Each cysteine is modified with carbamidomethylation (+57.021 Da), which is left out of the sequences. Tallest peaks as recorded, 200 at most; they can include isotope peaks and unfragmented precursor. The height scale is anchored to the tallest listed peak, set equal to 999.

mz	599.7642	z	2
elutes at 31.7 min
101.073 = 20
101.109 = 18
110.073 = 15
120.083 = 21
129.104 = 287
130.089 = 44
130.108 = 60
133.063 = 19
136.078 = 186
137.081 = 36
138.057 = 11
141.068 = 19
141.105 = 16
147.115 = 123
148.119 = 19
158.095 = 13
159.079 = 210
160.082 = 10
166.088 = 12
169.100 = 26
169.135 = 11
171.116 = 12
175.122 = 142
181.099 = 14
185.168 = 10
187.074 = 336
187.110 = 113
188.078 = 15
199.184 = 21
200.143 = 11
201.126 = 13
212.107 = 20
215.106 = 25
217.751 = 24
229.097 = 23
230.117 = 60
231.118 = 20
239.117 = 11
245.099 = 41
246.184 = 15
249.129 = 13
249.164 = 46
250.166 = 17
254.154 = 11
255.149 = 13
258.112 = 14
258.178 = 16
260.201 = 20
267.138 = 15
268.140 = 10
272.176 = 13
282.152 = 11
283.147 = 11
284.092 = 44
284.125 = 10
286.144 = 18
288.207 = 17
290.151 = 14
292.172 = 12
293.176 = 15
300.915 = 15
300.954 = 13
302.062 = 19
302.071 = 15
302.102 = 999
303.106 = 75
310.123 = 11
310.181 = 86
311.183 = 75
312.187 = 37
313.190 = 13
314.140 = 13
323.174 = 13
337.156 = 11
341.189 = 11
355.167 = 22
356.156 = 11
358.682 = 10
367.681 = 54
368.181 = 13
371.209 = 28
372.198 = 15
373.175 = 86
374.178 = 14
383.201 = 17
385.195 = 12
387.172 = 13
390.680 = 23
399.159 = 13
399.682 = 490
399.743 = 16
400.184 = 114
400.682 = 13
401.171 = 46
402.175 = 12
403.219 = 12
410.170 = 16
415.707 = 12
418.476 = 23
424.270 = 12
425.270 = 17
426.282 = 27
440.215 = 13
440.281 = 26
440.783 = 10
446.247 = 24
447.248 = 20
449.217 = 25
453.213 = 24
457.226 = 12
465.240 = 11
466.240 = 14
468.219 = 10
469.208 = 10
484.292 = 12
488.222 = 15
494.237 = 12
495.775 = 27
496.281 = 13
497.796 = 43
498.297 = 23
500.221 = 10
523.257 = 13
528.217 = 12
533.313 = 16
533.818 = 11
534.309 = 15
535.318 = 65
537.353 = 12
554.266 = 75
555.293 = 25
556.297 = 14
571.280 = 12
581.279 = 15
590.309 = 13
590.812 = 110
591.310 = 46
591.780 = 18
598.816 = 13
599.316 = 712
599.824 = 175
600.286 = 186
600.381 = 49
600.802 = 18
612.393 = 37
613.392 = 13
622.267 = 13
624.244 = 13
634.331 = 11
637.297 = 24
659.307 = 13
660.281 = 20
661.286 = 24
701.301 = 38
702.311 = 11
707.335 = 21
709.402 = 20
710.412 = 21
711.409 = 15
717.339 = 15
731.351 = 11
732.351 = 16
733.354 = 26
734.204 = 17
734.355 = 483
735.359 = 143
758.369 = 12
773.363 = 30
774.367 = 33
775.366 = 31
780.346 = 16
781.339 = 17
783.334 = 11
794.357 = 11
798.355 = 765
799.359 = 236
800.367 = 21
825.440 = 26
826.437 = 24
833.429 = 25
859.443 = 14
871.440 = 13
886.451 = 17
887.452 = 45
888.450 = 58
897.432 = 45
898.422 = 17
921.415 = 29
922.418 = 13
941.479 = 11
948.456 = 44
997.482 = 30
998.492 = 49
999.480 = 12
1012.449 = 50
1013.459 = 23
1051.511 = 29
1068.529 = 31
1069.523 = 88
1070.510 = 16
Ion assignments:
175.122 → y1
290.151 → y2
453.213 → y3
554.266 → y4
701.301 → y5
798.355 → y6
399.682 → y6(2+)
897.432 → y7
449.217 → y7(2+)
1012.449 → y8
187.074 → b2
302.102 → b3
401.171 → b4
158.095 → y1-NH3
734.355 → y6-CH4SO
780.346 → y6-H2O
367.681 → y6-CH4SO(2+)
390.680 → y6-H2O(2+)
833.429 → y7-CH4SO
440.215 → y7-H2O(2+)
948.456 → y8-CH4SO
284.092 → b3-H2O
159.079 → a2
373.175 → a4
187.110 → int DV-CO
215.106 → int DV
245.099 → int PM[+15.9949]
286.144 → int ADV
624.244 → int PM[+15.9949]TYD
136.078 → Imm-Y
137.081 → Imm-Y+i
160.082 → a2+i
188.078 → b2+i
303.106 → b3+i
368.181 → y6-CH4SO(2+)+i
374.178 → a4+i
400.184 → y6(2+)+i
400.682 → y6(2+)+2i
402.175 → b4+i
735.359 → y6-CH4SO+i
799.359 → y6+i
800.367 → y6+2i
1013.459 → y8+i
Top hit: DADVPM[+15.9949]TYDR
Estimated probability: 99%
Mass error: +13.9 ppm; Backbone bonds with an ion: 8 of 9; Protein match: Arginine deiminase (arcA, A0AAW8RAT9); Position in protein: 202-211

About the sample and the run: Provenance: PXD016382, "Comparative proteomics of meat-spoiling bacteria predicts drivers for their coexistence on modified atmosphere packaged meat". Sample conditions: material: bacterial cells; medium: meat simulation medium; time: exponential growth phase. Enzyme used for proteolysis: trypsin. Instrument and fragmentation method: Q Exactive HF-X, HCD.